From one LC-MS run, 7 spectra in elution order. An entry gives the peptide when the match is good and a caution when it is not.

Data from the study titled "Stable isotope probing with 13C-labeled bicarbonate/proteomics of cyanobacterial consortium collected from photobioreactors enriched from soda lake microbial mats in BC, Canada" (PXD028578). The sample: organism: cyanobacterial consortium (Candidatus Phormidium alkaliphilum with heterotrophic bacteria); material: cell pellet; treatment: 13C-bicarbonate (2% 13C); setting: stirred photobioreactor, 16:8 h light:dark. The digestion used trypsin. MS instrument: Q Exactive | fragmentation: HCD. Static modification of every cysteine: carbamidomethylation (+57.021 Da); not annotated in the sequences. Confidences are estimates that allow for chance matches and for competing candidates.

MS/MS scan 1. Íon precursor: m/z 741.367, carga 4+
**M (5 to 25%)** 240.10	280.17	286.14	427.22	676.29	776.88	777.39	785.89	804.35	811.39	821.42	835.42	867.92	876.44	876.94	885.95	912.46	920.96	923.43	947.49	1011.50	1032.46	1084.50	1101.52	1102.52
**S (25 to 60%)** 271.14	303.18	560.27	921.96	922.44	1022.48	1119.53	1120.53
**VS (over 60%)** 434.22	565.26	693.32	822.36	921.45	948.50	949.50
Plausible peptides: no peptide assigned

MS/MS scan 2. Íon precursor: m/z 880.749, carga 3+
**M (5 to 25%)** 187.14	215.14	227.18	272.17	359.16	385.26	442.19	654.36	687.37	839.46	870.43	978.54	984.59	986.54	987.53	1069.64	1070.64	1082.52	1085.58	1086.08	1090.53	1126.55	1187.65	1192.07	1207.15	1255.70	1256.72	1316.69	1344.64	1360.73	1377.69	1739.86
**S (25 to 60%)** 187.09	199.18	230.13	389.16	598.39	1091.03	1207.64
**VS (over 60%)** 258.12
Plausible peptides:
- AWMAPTDQPHQN[+0.9840]FEFPEEVLPR | 0.80
- AWMAPTDQPHQ[+0.9840]NFEFPEEVLPR | 0.05
Peak identities for the first candidate: y2 272.17, y3 385.26, y7 839.46, y8 986.54, y11 1377.69, y14 1739.86, y14²⁺ 870.43, y18²⁺ 1091.03, y19²⁺ 1126.55, y20²⁺ 1192.07, b2 258.12, b3 389.16, y18-NH3²⁺ 1082.52, b4-H2O 442.19, a2 230.13

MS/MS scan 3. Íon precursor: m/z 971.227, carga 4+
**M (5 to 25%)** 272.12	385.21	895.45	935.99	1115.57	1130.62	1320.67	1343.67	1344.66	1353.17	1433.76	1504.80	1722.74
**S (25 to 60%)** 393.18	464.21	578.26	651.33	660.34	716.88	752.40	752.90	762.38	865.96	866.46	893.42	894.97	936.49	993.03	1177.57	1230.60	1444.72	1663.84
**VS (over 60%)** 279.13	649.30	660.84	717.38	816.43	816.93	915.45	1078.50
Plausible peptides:
- IAAHARPVEDSTAIAQVGTISAGNDEEVGQMIANAMDK isolated at M+1 | 0.70
- IAAHARPVEDSTAIAQVGTISAGN[+0.9840]DEEVGQMIANAMDK | 0.15
Peak identities for the first candidate: y3 393.18, y4 464.21, y5 578.26, y6 649.30, y7 762.38, y8 893.42, y10 1078.50, y11 1177.57, b13²⁺ 660.34, b14²⁺ 716.88, b15²⁺ 752.40, b16²⁺ 816.43, b17²⁺ 865.96, b13-H2O²⁺ 651.33, b19-H2O²⁺ 935.99, b19-NH3²⁺ 936.49, b13²⁺ iso1 660.84, b14²⁺ iso1 717.38, b15²⁺ iso1 752.90, b16²⁺ iso1 816.93, b17²⁺ iso1 866.46

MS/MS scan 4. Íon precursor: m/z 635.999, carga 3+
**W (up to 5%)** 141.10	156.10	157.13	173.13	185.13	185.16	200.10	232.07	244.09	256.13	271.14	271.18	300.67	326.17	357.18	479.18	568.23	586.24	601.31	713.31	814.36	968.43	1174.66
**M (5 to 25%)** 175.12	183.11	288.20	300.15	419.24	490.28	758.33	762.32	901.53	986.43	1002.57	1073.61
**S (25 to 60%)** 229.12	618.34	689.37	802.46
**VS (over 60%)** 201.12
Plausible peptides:
- DLAGDGTTTATVLAQAMIR isolated at M+1 | 0.99
Peak identities: y1 175.12, y2 288.20, y3 419.24, y4 490.28, y5 618.34, y6 689.37, y7 802.46, y8 901.53, y9 1002.57, y10 1073.61, y11 1174.66, b2 229.12, b3 300.15, b4 357.18, y2-NH3 271.18, y5-NH3 601.31, b8-H2O 713.31, b9-H2O 814.36, b11-H2O 986.43, a2 201.12, internal-LA-CO 157.13, internal-LA 185.13, internal-AQ 200.10, internal-AGD 244.09, internal-AQA 271.14

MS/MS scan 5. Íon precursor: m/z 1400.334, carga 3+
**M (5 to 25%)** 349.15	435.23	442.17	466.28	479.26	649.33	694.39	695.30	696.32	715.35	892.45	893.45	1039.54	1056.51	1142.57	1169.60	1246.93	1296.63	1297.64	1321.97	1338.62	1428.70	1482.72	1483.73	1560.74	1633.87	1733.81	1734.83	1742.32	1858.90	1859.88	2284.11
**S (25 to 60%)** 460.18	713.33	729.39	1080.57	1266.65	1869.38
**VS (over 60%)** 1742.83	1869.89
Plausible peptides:
- M[+15.9949]SPQPGVPAEEAAAAVAAESSTGTWTTVWTDGLTDLDRYK isolated at M+3 | 0.60
Peak identities: y3 466.28, y5 694.39, y9 1080.57, y11 1296.63, y12 1482.72, y15²⁺ 892.45, y33²⁺ 1742.32, b4 460.18, b7 713.33, y7-NH3 893.45, y33-NH3²⁺ 1733.81, y36-H2O²⁺ 1859.88, b4-H2O 442.17, b7-CH4SO 649.33, internal-PQPGV 479.26, y11 iso1 1297.64, y12 iso1 1483.73, y33²⁺ iso1 1742.83

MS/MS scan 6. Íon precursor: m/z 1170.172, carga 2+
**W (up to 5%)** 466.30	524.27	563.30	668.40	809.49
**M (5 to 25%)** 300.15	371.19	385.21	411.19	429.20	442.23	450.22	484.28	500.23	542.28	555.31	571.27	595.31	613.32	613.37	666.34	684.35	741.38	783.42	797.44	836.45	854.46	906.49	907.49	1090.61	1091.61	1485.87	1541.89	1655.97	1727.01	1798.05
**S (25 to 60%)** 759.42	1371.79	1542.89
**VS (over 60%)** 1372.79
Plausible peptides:
- EVAEIAALGIPAIALFPVISESK isolated at M+1 | 0.99
Peak identities: y4 450.22, y5 563.30, y7 759.42, y8 906.49, y10 1090.61, y13 1371.79, y15 1541.89, b3 300.15, b4 429.20, b5 542.28, b6 613.32, b7 684.35, b8 797.44, b9 854.46, b4-H2O 411.19, b5-H2O 524.27, b6-H2O 595.31, b7-H2O 666.34, b9-H2O 836.45, internal-AEIA 385.21, internal-PAIAL 466.30, internal-PAIALF 613.37, y8 iso1 907.49, y10 iso1 1091.61, y13 iso1 1372.79, y15 iso1 1542.89

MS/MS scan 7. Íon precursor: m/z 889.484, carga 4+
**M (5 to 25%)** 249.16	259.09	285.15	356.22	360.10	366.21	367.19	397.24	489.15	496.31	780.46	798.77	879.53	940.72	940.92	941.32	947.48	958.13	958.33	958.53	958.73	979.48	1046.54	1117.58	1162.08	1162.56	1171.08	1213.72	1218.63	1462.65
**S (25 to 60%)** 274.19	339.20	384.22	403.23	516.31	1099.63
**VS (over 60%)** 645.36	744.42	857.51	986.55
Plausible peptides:
- QVGVPSLVVFLNKQDQVDDEELLELVELEVR isolated at M+3 | 0.75
- QVGVPSLVVFLN[+0.9840]KQDQVDDEELLELVELEVR isolated at M+2 | 0.05
Peak identities for the first candidate: y2 274.19, y3 403.23, y4 516.31, y5 645.36, y6 744.42, y7 857.51, y8 986.55, y9 1099.63, b3 285.15, b4 384.22, b8 780.46, b9 879.53, b4-H2O 366.21, b4-NH3 367.19, b21-NH3²⁺ 1162.08, b22-NH3²⁺ 1218.63, internal-EE 259.09, internal-DDE 360.10, internal-VPSL 397.24, internal-DDEE 489.15, internal-PSLVV 496.31